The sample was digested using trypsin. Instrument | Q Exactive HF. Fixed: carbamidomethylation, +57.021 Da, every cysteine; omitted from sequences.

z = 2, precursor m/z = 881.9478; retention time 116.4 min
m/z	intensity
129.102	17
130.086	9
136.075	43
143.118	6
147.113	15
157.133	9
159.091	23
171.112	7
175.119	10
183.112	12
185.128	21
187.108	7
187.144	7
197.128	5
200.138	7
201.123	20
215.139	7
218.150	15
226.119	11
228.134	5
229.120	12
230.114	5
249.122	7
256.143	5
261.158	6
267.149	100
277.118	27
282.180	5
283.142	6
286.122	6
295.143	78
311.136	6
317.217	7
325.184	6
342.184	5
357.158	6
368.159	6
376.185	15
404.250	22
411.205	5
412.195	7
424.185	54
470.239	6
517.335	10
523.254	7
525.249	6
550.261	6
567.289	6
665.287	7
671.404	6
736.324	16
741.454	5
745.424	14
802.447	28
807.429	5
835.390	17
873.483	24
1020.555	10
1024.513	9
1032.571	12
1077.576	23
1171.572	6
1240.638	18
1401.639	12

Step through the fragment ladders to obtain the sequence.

The precursor sits at m/z 881.9478 with charge 2+, so the neutral mass is 1761.881 Da.

Starting from water plus a proton (19.018), the y series reads from the C-terminus:
y1 147.113: +128.095 = K
y2 218.150: +71.037 = A
y3 317.217: +99.067 = V
y4 404.250: +87.033 = S
y5 517.335: +113.085 = L/I
y7 745.424: +228.089 = a gap (could be M + P, or N + N, in either order)
y8 802.447: +57.023 = G
y9 873.483: +71.036 = A
y10 1020.555: +147.072 = F
y11 1077.576: +57.021 = G
y12 1240.638: +163.062 = Y
The last y ion falls 522.25 short of MH+, which corresponds to a gap, left open

We read the b series from the N-terminus, starting from a proton (1.007):
b2 295.143: +294.136 = a mass that would fit F + F
b3 424.185: +129.042 = E
b4 523.254: +99.069 = V

From these steps alone: [294.136 Da]EVYGFAG[228.089 Da]LSVAK. Mass does not tell L from I, so L stands for either.

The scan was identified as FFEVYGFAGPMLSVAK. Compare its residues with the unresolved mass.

FF accounts for the 294.136 gap (calc. 294.137).
PM accounts for the 228.089 gap (calc. 228.093).
The whole peptide comes to 1761.880 Da, against 1761.881 measured.

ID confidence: confident
What each peak is:
| m/z | ion |
|---|---|
| 129.10 | y1-H2O |
| 130.09 | y1-NH3 |
| 136.08 | imm(Y) |
| 143.12 | int. VA-CO |
| 147.11 | y1 |
| 171.11 | int. VA |
| 187.11 | int. SV |
| 200.14 | y2-H2O |
| 201.12 | y2-NH3 |
| 218.15 | y2 |
| 226.12 | int. AGP |
| 249.12 | int. FE-CO |
| 267.15 | a2 |
| 277.12 | int. FE |
| 286.12 | int. GPM |
| 295.14 | b2 |
| 317.22 | y3 |
| 342.18 | int. PML |
| 357.16 | int. AGPM |
| 368.16 | int. YGF |
| 376.19 | int. FEV |
| 404.25 | y4 |
| 424.19 | b3 |
| 517.34 | y5 |
| 523.25 | b4 |
| 745.42 | y7 |
| 802.45 | y8 |
| 873.48 | y9 |
| 1020.56 | y10 |
| 1077.58 | y11 |
| 1240.64 | y12 |